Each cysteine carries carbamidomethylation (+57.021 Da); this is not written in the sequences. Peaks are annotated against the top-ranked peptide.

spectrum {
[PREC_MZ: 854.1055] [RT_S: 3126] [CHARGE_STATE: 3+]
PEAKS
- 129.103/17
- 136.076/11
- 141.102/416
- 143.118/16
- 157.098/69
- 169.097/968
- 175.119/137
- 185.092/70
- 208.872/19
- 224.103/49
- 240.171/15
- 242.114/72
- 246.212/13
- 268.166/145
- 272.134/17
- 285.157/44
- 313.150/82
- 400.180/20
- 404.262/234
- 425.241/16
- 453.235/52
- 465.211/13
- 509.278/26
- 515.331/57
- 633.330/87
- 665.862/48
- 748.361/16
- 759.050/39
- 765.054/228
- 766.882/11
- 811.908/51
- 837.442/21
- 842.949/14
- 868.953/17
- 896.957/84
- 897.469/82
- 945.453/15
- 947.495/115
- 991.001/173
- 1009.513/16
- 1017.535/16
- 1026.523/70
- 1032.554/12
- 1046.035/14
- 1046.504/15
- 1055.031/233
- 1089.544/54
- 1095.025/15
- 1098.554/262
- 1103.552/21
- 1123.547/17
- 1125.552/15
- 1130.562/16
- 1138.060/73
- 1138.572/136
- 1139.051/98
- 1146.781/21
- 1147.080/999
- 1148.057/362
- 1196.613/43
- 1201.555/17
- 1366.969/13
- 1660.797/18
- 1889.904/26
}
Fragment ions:
m/z 175.119: y1 +R
m/z 404.262: y3 +KT
m/z 633.330: y5 +ND
m/z 748.361: y6 +D
m/z 1017.535: y8 +LR
m/z 665.862: y11++ +ALE
m/z 811.908: y13++ +YE
m/z 896.957: y15++ +GI
m/z 947.495: y16++ +T
m/z 991.001: y17++ +S
m/z 1026.523: y18++ +A
m/z 1055.031: y19++ +G
m/z 1098.554: y20++ +S
m/z 1147.080: y21++ +P
m/z 765.054: y21+++
m/z 1196.613: y22++ +V
m/z 169.097: b2 +[Delta:H(2)C(2)]-AA
m/z 268.166: b3 +V
m/z 509.278: b6 +PSG
m/z 1046.035: y19-H2O++
m/z 1046.504: y19-NH3++
m/z 1089.544: y20-H2O++
m/z 1138.060: y21-H2O++
m/z 1138.572: y21-NH3++
m/z 141.102: a2
m/z 240.171: a3
m/z 157.098: int(PS-CO)
m/z 185.092: int(PS)
m/z 224.103: int(PSG-H2O)
m/z 242.114: int(PSG)
m/z 272.134: int(RD)
m/z 313.150: int(PSGA)
m/z 400.180: int(PSGAS)
m/z 136.076: imm(Y)
Candidate: [Delta:H(2)C(2)]-AAVPSGASTGIYEALELRDNDKTR
Confidence: 85%
Modifications: an acetaldehyde adduct on the N-terminus | Explained intensity: 82% | Cleavages seen: 15 of 23 | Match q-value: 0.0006 | Source protein: Alpha-enolase (ENO1, P06733) | Position in protein: 33-56 | Protein's organism: Homo sapiens | Measured neutral mass: 2559.295 Da | Stretches of unproven order: A1-A2, G10-I11, Y12-E13, A14-E16, L17-R18, N20-D21, K22-T23

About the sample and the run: Organism of origin: Homo sapiens. The proteins were cleaved with trypsin. Instrument of acquisition: Q Exactive HF.